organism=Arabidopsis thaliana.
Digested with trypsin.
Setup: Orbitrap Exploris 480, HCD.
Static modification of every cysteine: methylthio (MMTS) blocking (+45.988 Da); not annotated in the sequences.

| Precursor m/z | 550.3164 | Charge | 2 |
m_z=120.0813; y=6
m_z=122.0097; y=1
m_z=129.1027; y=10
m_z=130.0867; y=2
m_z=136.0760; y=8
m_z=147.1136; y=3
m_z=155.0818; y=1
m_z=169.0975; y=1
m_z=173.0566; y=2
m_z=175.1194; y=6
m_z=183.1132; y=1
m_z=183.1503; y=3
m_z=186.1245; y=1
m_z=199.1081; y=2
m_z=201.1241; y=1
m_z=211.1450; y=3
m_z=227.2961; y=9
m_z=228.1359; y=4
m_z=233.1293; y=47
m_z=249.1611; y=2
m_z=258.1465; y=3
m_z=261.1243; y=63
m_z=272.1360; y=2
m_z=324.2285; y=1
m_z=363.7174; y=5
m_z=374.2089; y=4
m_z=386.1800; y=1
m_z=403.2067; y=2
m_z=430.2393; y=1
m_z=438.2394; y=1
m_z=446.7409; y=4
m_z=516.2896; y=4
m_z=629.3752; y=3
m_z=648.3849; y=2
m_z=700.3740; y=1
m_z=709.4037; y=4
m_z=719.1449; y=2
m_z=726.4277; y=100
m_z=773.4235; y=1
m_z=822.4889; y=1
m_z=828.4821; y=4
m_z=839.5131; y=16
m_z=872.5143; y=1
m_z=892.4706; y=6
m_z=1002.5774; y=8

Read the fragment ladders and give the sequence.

Precursor m/z = 550.3164, charge = 2+, neutral mass = 1098.618 Da.

y ions in order from the C-terminus, measured from water plus a proton (19.018):
y1 175.1194: +156.1016 = R
y3 403.2067: +228.0873 = maybe M + P, or N + N; order not shown
y4 516.2896: +113.0829 = L/I
y5 629.3752: +113.0856 = L/I
y6 726.4277: +97.0525 = P
y7 839.5131: +113.0854 = L/I
y8 1002.5774: +163.0643 = Y
MH+ minus the last y ion: 97.05 = P

The b series is read from the N-terminus and starts from a proton (1.007):
b2 261.1243: +260.1170 = maybe L/I + M(+15.99), or P + Y; order not shown
b3 374.2089: +113.0846 = L/I

What the steps support is PYLPLL(228.0873 Da)R; they leave the rest open. Read L as L or I.

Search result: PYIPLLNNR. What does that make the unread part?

NN accounts for the 228.0873 gap (calc. 228.086).
The peptide's calculated mass is 1098.619 Da.

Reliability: firm
Labelled peaks:
136.0760	imm(Y)
175.1194	y1
183.1503	internal-IP-CO
211.1450	internal-IP
228.1359	internal-LN
233.1293	a2
261.1243	b2
272.1360	y2-NH3
324.2285	internal-IPL
363.7174	y6(2+)
374.2089	b3
386.1800	y3-NH3
403.2067	y3
516.2896	y4
629.3752	y5
709.4037	y6-NH3
726.4277	y6
822.4889	y7-NH3
839.5131	y7
1002.5774	y8